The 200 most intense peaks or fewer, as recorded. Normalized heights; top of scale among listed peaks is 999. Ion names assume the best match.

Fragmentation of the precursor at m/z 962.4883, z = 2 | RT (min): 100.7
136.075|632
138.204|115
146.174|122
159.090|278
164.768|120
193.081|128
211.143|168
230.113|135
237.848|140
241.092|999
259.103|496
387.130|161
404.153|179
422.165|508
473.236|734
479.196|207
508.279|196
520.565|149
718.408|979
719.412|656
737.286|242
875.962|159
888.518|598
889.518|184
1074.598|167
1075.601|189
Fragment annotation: 508.279 = y4+ | 718.408 = y6+ +PL | 888.518 = y8+ +GL | 1074.598 = y9+ +W | 259.103 = b2+ +(cam)-NS | 422.165 = b3+ +Y | 737.286 = b5+ +WE | 241.092 = b2-H2O+ | 404.153 = b3-H2O+ | 211.143 = LP internal | 473.236 = PLFD internal | 136.075 = Y immonium | 159.090 = W immonium | 719.412 = y6+ isotope | 889.518 = y8+ isotope | 1075.601 = y9+ isotope
Interpretation: (cam)-NSYWELWGLPLFDVK
Confidence: 75%

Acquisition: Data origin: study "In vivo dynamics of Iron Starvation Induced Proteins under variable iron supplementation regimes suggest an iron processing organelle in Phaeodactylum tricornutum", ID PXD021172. The analysed material came from Phaeodactylum tricornutum. Experimental condition: material: cells. Digestion: trypsin. These spectra were measured on Q Exactive Plus.